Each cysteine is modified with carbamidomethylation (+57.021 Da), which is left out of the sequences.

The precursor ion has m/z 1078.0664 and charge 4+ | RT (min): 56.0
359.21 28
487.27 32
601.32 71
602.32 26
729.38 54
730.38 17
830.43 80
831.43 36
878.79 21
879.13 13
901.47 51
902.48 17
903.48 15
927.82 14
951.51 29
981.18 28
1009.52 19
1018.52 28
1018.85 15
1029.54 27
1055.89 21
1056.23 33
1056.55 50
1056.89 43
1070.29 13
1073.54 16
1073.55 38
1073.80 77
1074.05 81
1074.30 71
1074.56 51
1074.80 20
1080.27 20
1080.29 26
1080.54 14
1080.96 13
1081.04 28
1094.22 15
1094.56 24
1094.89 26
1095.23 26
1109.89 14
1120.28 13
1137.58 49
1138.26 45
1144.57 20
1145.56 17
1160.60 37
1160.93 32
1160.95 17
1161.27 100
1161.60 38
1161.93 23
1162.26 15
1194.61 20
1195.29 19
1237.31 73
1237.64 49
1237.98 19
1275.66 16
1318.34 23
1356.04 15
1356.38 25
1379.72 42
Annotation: y3 +LAR at 359.21 | y4 +Q at 487.27 | y5 +N at 601.32 | y6 +Q at 729.38 | y7 +T at 830.43 | y8 +A at 901.47 | y9 +Q at 1029.54 | y10 +D at 1144.57 | y19^2 at 1056.23 | b16^2 at 879.13 | b28^3 at 1018.52 | b30^3 +LD at 1094.56 | b32^3 +QA at 1160.60 | b33^3 +T at 1194.61 | b34^3 +Q at 1237.31 | p-H2O^4 at 1073.80 | y5 isotope at 602.32 | y6 isotope at 730.38 | y7 isotope at 831.43 | y8 isotope at 902.48 | y10 isotope at 1145.56
Peptide: AMKQVAGKLKLELAQFAELEAFSQFASDLDQATQNQLAR (confidence 0.90)
Modifications: none
Explained intensity: 38%
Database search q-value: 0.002
From protein: ATP synthase subunit alpha, chloroplastic (atpA, P30392)
Location: 375-413
Measured neutral mass: 4308.236 Da

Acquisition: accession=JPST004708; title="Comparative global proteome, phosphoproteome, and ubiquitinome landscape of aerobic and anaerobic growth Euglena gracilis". The sample is from Euglena gracilis. Sample details: strain: NIES-48; material: cells; treatment: anaerobic (sealed, dark, no shaking, 2 days); medium: nitrogen-free modified Cramer-Myers medium pH 3.5; extract: K-epsilon-GG ubiquitin remnant peptide enrichment; method: timsTOF HT, 60 min gradient, DDA. Proteins were cut into peptides with trypsin. Expect fragment mass errors of up to 0.5 m/z.